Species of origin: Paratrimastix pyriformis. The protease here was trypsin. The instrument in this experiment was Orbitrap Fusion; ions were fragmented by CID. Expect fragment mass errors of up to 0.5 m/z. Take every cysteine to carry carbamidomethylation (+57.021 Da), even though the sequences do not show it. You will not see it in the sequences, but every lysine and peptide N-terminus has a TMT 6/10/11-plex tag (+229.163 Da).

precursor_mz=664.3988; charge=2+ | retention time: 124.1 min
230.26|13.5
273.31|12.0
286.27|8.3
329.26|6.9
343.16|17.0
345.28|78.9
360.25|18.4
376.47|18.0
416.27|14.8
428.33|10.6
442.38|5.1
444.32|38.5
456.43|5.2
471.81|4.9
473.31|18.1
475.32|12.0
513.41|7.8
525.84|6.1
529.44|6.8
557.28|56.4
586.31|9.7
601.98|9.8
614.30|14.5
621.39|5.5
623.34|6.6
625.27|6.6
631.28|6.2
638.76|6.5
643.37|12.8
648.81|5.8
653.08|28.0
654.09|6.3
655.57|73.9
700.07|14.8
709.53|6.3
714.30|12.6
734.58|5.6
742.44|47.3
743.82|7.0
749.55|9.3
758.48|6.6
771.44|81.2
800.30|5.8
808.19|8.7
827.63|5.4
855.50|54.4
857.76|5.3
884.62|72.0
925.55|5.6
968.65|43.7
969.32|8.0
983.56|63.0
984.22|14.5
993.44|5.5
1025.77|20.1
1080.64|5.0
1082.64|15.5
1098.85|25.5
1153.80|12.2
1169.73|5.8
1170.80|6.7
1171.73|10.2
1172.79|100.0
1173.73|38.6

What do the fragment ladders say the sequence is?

From precursor m/z 664.3988 and charge 2+, the neutral mass comes to 1326.783 Da.

From a start of water plus a proton (19.018), the y ions read from the C-terminal end:
y 360.25: +341.23 = residues not identified by this step
y 473.31: +113.06 = L/I
y 714.30: +240.99 = a gap that fits L/I + Q (order open)
y 771.44: +57.14 = G
y 884.62: +113.18 = L/I
y 983.56: +98.94 = V
Remainder from the last y ion to MH+: 344.23 = D with the terminal +229.16

With a proton (1.007) as the starting point, the b ladder from the N-terminus reads:
b1 345.28: +344.27 = D with the terminal +229.16
b2 444.32: +99.04 = V
b3 557.28: +112.96 = L/I
b4 614.30: +57.02 = G
b5 742.44: +128.14 = Q
b6 855.50: +113.06 = L/I
b7 968.65: +113.15 = L/I
b8 1025.77: +57.12 = G
b9 1082.64: +56.87 = G
b10 1153.80: +71.16 = A
Gap between the last b ion and the whole peptide (MH+, less water): 155.98 = R

This spectrum was matched to DVLGQLLGGAR, which has a computed mass of 1326.782 Da. Note that the steps do not separate L from I.

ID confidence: 99%
Peak assignments: 343.16: y4-NH3 | 345.28: b1 | 360.25: y4 | 416.27: a2 | 444.32: b2 | 473.31: y5 | 529.44: a3 | 557.28: b3 | 586.31: y6 or a4 | 614.30: b4 | 655.57: p-H2O++ | 714.30: y7 | 742.44: b5 | 771.44: y8 | 827.63: a6 | 855.50: b6 | 884.62: y9 | 968.65: b7 | 983.56: y10 | 1025.77: b8 | 1082.64: b9 | 1153.80: b10